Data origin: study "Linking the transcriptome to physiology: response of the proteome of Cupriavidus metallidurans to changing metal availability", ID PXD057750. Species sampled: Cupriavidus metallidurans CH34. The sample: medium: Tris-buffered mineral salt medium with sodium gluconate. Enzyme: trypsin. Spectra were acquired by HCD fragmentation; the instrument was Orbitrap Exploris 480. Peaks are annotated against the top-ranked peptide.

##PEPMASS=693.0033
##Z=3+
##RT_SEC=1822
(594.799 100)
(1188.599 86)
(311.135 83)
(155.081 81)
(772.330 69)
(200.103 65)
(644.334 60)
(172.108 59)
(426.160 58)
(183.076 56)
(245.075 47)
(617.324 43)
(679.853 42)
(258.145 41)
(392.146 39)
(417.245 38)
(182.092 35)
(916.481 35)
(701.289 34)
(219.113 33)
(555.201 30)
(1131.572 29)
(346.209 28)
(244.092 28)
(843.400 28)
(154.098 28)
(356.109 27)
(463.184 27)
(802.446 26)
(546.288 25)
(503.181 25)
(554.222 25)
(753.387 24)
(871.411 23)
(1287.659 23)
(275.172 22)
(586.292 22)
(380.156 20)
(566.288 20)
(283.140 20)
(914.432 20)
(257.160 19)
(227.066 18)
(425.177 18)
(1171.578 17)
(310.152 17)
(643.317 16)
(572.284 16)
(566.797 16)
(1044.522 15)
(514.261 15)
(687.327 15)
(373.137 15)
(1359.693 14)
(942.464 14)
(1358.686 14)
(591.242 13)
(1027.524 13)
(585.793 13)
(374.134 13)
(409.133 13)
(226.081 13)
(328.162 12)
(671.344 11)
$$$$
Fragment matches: {"y2": 275.172, "y3": 346.209, "y4": 417.245, "y5": 546.288, "y6": 617.324, "y7": 802.446, "y8": 916.481, "y10": 1131.572, "y10^2+": 566.288, "y11": 1188.599, "y11^2+": 594.799, "y12": 1287.659, "y12^2+": 644.334, "y13": 1358.686, "y13^2+": 679.853, "y14^2+": 753.387, "b2": 200.103, "b3": 328.162, "y2-H2O": 257.160, "y2-NH3": 258.145, "y9-NH3": 1027.524, "y9-NH3^2+": 514.261, "y11-NH3": 1171.578, "y11-H2O^2+": 585.793, "y11-NH3^2+": 586.292, "y13-NH3^2+": 671.344, "b2-H2O": 182.092, "b2-NH3": 183.076, "b3-H2O": 310.152, "b3-NH3": 311.135, "b4-H2O": 425.177, "b4-NH3": 426.160, "b5-H2O": 554.222, "b5-NH3": 555.201, "b6-H2O": 701.289, "b7-H2O": 772.330, "a2": 172.108, "precursor-NH3^3+": 687.327, "int(FA)": 219.113, "int(DE-H2O)": 227.066, "int(QD)": 244.092, "int(DE)": 245.075, "int(QDE)": 373.137, "int(DEF-H2O)": 374.134, "int(DEF)": 392.146, "int(DEFA)": 463.184, "y13 13C": 1359.693}
Peptide: QAQDEFAVGSQNK[+57.0215]AEAAQK
Estimated confidence: 90%
Chemical formula: C86H137N27O33
Monoisotopic mass: 2075.9872 Da
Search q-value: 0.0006
Source protein: Acetyl-CoA acetyltransferase (Acetoacetyl-CoA thiolase) (phaA, Q1LNN6)
Observed mass: 2075.988 Da
Residues the ladder does not order: Q1-A2, D4-E5, S10-Q11, Q18-K19